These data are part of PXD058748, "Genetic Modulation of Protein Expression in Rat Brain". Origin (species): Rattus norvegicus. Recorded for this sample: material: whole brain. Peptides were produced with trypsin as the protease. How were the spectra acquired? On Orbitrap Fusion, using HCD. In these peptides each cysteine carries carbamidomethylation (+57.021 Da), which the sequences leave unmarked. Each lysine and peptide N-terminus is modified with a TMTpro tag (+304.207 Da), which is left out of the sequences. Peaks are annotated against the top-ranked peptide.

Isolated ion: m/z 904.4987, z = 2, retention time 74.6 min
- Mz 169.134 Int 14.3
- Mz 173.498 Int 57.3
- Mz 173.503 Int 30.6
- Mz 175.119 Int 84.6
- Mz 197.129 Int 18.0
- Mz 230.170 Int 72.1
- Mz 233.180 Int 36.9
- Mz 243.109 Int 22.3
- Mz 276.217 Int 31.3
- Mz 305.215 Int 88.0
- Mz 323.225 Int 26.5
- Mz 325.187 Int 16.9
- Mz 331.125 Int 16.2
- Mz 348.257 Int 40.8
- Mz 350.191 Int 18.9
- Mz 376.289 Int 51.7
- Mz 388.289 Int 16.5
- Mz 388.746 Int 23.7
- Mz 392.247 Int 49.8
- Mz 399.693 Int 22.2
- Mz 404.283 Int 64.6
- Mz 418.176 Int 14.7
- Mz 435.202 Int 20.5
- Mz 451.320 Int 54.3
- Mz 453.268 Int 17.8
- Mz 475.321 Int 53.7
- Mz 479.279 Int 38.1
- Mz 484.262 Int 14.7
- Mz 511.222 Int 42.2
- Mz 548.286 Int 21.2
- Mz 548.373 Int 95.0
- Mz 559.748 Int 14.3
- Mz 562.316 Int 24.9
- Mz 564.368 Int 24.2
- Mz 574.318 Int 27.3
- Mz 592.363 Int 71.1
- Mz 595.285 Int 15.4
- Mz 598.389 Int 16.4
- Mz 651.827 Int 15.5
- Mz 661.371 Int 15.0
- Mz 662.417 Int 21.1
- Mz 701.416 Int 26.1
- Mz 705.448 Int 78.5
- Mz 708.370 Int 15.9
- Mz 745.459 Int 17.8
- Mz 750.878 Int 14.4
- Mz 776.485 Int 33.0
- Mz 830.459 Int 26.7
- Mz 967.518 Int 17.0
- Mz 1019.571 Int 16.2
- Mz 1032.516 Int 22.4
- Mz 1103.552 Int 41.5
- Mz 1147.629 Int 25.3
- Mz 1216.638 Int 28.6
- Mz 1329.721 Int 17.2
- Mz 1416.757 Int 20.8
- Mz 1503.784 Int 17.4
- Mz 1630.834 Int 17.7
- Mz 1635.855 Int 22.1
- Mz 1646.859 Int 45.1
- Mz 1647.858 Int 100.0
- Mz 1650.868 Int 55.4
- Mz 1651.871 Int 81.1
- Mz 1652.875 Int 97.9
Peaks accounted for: y1 at 175.119, y3 at 435.202, y4 at 548.286, y5 at 661.371, y8 at 1032.516, y9 at 1103.552, y10 at 1216.638, y11 at 1329.721, y12 at 1416.757, b1 at 392.247, b2 at 479.279, b3 at 592.363, b4 at 705.448, b5 at 776.485, b7 at 1019.571, b8 at 1147.629, y3-NH3 at 418.176, a3 at 564.368, whole tag at 305.215
Suggested sequence: SSLLAENQILMER, 99%
Mods: only the fixed ones | Formula: C71[13C]7H135N19[15N]2O25S | Calculated monoisotopic mass: 1806.9834 Da | Protein: Protein Hook homolog 3 (Hook3, A0A8I5ZWS4) | Stretches of unproven order: E6-N7, M11-E12